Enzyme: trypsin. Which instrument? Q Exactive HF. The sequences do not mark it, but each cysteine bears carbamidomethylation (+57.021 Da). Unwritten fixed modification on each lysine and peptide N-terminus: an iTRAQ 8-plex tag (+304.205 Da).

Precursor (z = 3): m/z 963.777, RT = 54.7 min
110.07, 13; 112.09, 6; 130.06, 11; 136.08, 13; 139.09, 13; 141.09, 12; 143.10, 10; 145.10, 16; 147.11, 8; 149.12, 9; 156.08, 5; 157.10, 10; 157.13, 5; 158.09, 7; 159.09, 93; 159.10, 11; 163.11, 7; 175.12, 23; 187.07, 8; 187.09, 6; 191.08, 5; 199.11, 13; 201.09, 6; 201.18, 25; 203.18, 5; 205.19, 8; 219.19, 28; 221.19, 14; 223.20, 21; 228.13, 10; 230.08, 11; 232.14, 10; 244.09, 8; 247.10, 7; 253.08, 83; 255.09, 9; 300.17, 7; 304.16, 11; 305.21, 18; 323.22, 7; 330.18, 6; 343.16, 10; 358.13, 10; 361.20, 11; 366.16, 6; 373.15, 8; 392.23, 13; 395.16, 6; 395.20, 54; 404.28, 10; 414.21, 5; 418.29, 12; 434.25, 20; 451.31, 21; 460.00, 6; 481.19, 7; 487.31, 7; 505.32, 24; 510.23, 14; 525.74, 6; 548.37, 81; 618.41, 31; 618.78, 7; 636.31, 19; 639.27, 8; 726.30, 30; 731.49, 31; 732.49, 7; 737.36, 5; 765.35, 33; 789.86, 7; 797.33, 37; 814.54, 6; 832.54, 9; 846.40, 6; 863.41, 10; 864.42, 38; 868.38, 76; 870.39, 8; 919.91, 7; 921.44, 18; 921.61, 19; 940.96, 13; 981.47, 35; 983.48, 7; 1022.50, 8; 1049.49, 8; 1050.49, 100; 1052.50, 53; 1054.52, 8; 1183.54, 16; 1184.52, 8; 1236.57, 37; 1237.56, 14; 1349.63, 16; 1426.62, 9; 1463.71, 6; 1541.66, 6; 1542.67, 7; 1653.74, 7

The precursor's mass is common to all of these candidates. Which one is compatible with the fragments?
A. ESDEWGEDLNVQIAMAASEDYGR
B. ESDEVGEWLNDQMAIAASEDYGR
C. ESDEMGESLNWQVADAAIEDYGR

B, sequence ESDEVGEWLNDQMAIAASEDYGR. Matched b and y ions per candidate: 12 for A, 22 for B and 8 for C.

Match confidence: near certain, 99%
Explained peaks: y1 (175.12), y2 (232.14), y3 (395.20), y4 (510.23), y5 (639.27), y6 (726.30), y7 (797.33), y8 (868.38), y9 (981.47), y10 (1052.50), y11 (1183.54), y13 (1426.62), y15 (1653.74), b1 (434.25), b3 (636.31), b4 (765.35), b5 (864.42), b6 (921.44), b7 (1050.49), b8 (1236.57), b9 (1349.63), b10 (1463.71), y1-NH3 (158.09), y4-NH3 2+ (247.10), b5-H2O (846.40), a4 (737.36), a7 (1022.50), int. VG (157.10), int. GE (187.07), int. LN (228.13), int. ND (230.08), int. DQ (244.09), int. LND (343.16), int. NDQ (358.13), int. WLN (414.21), imm R-NH3 (112.09), imm Y (136.08), imm W (159.09)